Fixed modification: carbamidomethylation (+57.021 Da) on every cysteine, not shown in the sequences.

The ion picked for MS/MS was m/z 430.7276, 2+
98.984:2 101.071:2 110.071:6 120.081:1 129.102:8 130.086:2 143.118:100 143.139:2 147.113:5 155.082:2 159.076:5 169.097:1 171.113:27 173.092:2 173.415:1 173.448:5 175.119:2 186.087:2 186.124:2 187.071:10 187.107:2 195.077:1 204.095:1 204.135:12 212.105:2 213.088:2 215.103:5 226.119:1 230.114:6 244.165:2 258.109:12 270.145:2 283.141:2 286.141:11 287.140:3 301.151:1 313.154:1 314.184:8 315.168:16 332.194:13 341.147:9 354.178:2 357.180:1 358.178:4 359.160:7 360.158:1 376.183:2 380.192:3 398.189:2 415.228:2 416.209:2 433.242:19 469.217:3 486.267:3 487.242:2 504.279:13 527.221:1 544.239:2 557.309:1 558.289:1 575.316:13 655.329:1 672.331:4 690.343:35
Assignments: 147.113 is y1 +K; 204.135 is y2 +G; 332.194 is y3 +Q; 433.242 is y4 +T; 504.279 is y5 +A; 575.316 is y6 +A; 690.343 is y7 +D; 171.113 is b2 +AV; 286.141 is b3 +D; 357.180 is b4 +A; 129.102 is y1-H2O; 130.086 is y1-NH3; 186.124 is y2-H2O; 187.107 is y2-NH3; 314.184 is y3-H2O; 315.168 is y3-NH3; 415.228 is y4-H2O; 486.267 is y5-H2O; 557.309 is y6-H2O; 558.289 is y6-NH3; 672.331 is y7-H2O; 143.118 is a2; 155.082 is internal AT-H2O; 159.076 is internal DA-CO; 173.092 is internal AT; 186.087 is internal QG; 187.071 is internal DA; 212.105 is internal TQ-H2O; 215.103 is internal VD; 230.114 is internal TQ; 258.109 is internal DAA; 283.141 is internal ATQ-H2O; 301.151 is internal ATQ; 359.160 is internal DAAT; 101.071 is imm. Q
Proposed sequence: AVDAATQGK, probability 99%
Modifications: none; Chemical formula: C35H61N11O14; Calculated mass: 859.4399 Da; Precursor error: +0.8 ppm; Protein match: Outer membrane protein transport protein, Ompp1/FadL/TodX family (HMPREF0397_0080, D5RA45); Measured neutral mass: 859.441 Da; Order taken from the database: A1-V2

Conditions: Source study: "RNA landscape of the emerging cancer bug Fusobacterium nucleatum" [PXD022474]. The sample was sourced from Fusobacterium nucleatum subsp. nucleatum ATCC 23726. The study maps the RNA landscape of Fusobacterium nucleatum and tests the regulatory sRNA FoxI by proteomics. Total protein or outer membrane fractions were analysed from bacteria carrying an empty vector, a FoxI overexpression plasmid, or a plasmid expressing the mutant FoxI-3C, with a gel region of interest analysed. Experimental condition: strain: ATCC 23726. enzyme=trypsin. The fragmentation method was HCD, and the measurements were made on Orbitrap Fusion.